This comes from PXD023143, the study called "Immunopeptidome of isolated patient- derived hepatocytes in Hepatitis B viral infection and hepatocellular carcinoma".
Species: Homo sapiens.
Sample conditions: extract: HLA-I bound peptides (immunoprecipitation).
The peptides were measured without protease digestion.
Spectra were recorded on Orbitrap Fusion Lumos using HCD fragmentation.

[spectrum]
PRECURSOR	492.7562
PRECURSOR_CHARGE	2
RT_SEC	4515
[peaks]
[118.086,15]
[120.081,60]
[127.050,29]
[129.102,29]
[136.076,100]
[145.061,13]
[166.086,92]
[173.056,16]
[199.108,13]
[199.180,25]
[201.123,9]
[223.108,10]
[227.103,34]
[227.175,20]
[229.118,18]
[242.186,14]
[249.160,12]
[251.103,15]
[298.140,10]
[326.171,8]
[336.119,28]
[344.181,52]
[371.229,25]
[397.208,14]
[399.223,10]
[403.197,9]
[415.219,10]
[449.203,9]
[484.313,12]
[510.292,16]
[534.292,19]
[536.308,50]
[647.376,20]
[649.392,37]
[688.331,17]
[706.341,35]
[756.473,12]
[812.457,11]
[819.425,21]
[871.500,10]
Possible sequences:
1. GDYLKELF, probability 0.99
PTMs: none
Monoisotopic mass: 983.4964 Da
Explained intensity: 58%
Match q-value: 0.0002
Source protein: mRNA-capping enzyme (RNGTT, O60942)
Residues: 167-174
Species: Homo sapiens
Ions assigned: 136.08 is Imm-Y, 166.09 is y1, 120.08 is Imm-F, 536.31 is y4, 649.39 is y5, 706.34 is b6, 336.12 is b3, 371.23 is int(LKE), 819.43 is b7, 534.29 is int(YLKE), 688.33 is b6-H2O, 173.06 is b2, 242.19 is int(LK), 145.06 is a2, 484.31 is int(LKEL), 812.46 is y6, 449.20 is b4